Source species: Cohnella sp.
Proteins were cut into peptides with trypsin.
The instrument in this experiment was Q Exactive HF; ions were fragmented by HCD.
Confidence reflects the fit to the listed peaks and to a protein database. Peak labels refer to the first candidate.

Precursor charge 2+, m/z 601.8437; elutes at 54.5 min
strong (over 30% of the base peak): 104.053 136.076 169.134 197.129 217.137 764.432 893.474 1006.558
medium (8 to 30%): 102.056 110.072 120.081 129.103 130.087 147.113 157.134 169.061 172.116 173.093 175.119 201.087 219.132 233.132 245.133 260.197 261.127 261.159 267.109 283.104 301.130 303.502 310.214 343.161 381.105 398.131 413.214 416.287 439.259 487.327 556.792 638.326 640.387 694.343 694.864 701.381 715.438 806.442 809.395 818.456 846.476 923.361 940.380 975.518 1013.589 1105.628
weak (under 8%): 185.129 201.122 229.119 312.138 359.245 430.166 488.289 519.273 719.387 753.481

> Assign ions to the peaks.
y1 175.119
y3 359.245
y4 488.289
y6 764.432
y7 893.474
y8 1006.558
y9 1105.628
b2 197.129
b3 310.214
b4 439.259
a2 169.134
E immonium 102.056
Y immonium 136.076

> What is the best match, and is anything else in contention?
{"PVIEYIEAIR": "99%"}